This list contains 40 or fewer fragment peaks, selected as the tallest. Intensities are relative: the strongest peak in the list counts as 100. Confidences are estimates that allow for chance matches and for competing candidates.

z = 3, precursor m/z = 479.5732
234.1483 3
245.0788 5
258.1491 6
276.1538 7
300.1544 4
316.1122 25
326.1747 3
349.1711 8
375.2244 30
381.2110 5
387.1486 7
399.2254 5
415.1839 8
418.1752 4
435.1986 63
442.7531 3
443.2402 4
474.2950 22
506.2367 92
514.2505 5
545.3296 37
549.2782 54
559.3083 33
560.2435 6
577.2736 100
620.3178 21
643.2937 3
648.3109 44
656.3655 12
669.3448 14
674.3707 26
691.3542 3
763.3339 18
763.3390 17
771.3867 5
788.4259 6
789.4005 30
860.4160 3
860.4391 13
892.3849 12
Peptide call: RYDAAADEAVVEK - high
Elemental formula: C61H97N17O23; Explained intensity: 85%; Cleavages seen: 9 of 12; Source protein: DUF2853 domain-containing protein (BruAb1_1395, Q57CA8); Position in protein: 10-22; Taxon: Brucella abortus
Peak annotations:
234.1483 3 unassigned
245.0788 5 DE internal
258.1491 6 unassigned
276.1538 7 y2
300.1544 4 EAV internal
316.1122 25 ADE internal
326.1747 3 unassigned
349.1711 8 unassigned
375.2244 30 y3
381.2110 5 unassigned
387.1486 7 AADE internal
399.2254 5 EAVV internal
415.1839 8 DEAV internal
418.1752 4 b3-NH3
435.1986 63 b3
442.7531 3 unassigned
443.2402 4 unassigned
474.2950 22 y4
506.2367 92 b4
514.2505 5 unassigned
545.3296 37 y5
549.2782 54 a5
559.3083 33 unassigned
560.2435 6 b5-NH3
577.2736 100 b5
620.3178 21 a6
643.2937 3 unassigned
648.3109 44 b6
656.3655 12 y6-H2O
669.3448 14 unassigned
674.3707 26 y6
691.3542 3 unassigned
763.3339 18 unassigned
763.3390 17 b7
771.3867 5 y7-H2O
788.4259 6 unassigned
789.4005 30 y7
860.4160 3 unassigned
860.4391 13 y8
892.3849 12 b8

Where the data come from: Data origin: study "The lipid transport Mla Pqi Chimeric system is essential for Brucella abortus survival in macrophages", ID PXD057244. The sample is from Brucella abortus. Experimental condition: material: cell lysate; extract: Strep-tag affinity pull-down of MpcA (MagStrep XT beads). Enzyme used for proteolysis: trypsin. Acquired on timsTOF Pro.